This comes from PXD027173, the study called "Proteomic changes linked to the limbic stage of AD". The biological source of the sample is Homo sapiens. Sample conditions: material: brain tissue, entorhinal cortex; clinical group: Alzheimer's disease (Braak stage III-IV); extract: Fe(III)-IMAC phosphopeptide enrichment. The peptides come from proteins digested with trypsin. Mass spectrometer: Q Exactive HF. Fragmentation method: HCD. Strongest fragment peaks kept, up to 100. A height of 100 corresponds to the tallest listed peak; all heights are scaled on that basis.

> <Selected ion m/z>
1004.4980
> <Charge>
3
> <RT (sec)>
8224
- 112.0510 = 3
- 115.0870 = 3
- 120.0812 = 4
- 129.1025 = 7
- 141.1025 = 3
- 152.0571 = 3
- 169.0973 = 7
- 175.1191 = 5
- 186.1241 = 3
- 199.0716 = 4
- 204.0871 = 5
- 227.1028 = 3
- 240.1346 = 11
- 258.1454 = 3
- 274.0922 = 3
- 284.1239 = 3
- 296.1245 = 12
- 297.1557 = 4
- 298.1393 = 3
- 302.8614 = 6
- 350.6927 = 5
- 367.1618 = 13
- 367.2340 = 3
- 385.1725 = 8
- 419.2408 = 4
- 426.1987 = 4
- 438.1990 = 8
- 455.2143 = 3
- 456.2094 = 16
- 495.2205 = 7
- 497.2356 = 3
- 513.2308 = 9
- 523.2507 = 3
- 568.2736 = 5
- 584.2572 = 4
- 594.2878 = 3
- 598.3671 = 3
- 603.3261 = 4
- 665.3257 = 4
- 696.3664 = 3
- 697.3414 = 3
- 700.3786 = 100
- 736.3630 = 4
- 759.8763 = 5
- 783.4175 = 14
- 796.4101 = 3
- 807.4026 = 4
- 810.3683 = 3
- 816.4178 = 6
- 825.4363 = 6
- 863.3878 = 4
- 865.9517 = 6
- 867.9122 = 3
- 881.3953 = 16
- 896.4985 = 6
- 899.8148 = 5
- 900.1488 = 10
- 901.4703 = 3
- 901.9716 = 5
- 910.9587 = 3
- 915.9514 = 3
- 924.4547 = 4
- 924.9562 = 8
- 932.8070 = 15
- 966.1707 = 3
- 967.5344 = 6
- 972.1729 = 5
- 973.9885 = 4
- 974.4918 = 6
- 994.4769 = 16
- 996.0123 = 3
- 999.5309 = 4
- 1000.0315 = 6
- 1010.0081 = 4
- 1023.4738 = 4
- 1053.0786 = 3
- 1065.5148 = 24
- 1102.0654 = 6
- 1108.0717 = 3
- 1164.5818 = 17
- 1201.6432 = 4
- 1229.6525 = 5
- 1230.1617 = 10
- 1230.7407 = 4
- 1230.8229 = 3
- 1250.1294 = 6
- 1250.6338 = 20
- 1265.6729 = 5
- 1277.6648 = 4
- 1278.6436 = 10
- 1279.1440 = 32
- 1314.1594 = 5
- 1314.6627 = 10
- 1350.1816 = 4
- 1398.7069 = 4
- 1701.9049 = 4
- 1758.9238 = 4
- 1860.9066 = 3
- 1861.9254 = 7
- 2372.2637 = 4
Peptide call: ESPAAGPEAAAAKPDLEELVALT(+79.97)PPSPFR
Conf.: confident, 99%
Precursor error: +1.1 ppm; Share of listed intensity explained: 62%; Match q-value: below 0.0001; Neutral mass: 3010.472 Da
Fragment ions:
imm F	120.0812
int PA-CO	141.1025
int PA	169.0973
y1+	175.1191
b2-H2O+	199.0716
int PE	227.1028
int PAA	240.1346
int GPE	284.1239
b3-H2O+	296.1245
int PAAG	297.1557
int PEA	298.1393
y6++	350.6927
b4-H2O+	367.1618
b4+	385.1725
y3+	419.2408
b5-H2O+	438.1990
int PDLE	455.2143
b5+	456.2094
b6-H2O+	495.2205
b6+	513.2308
int PAAGPE	523.2507
int PDLEE	584.2572
y5+	603.3261
int PDLEEL	697.3414
y6+	700.3786
y7-H3PO4+	783.4175
b9+	810.3683
b10-H2O+	863.3878
b18++	867.9122
b10+	881.3953
y8-H3PO4+	896.4985
b19++	924.4547
b19++ 13C	924.9562
y9-H3PO4+	967.5344
b20++	973.9885
b20++ 13C	974.4918
y8+	994.4769
b12+	1023.4738
y9+	1065.5148
y10+	1164.5818
y24-H3PO4++	1229.6525
y24-H3PO4++ 13C	1230.1617
y23++	1250.1294
y11+	1277.6648
y24++	1278.6436
y25++	1314.1594
y25++ 13C	1314.6627
y16+	1860.9066
y16+ 13C	1861.9254